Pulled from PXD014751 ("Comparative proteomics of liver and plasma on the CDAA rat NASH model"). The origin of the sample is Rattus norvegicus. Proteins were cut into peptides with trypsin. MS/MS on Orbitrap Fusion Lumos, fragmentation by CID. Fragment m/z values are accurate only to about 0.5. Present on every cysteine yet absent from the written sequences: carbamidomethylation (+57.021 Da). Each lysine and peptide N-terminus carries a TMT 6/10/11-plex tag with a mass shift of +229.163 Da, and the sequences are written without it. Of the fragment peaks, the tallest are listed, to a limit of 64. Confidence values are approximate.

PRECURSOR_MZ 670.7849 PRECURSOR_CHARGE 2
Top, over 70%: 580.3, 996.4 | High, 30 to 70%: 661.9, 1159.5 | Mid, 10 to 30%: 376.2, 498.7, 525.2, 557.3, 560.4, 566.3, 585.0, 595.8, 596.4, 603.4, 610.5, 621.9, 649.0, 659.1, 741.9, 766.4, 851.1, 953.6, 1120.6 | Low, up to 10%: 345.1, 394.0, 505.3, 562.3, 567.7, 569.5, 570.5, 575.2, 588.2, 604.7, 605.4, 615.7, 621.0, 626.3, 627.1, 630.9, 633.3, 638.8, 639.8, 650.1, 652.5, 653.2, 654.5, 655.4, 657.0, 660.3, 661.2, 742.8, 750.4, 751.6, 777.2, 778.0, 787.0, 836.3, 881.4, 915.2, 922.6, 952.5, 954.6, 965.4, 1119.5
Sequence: NQMYDDYY (prob. 95%)
Mods: only the fixed ones | Monoisotopic mass: 1339.5594 Da | Precursor mass error: -3.1 ppm | Share of listed intensity explained: 28% | Backbone bonds with an ion: 5 of 7 | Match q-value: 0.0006 | Organism: Rattus norvegicus | Observed mass: 1339.555 Da
Ions assigned:
y2 345.1
y4 575.2
b3 603.4
b4 766.4
b5 881.4
b6 996.4
b7 1159.5
y4-18 557.3
precursor-18^2 661.9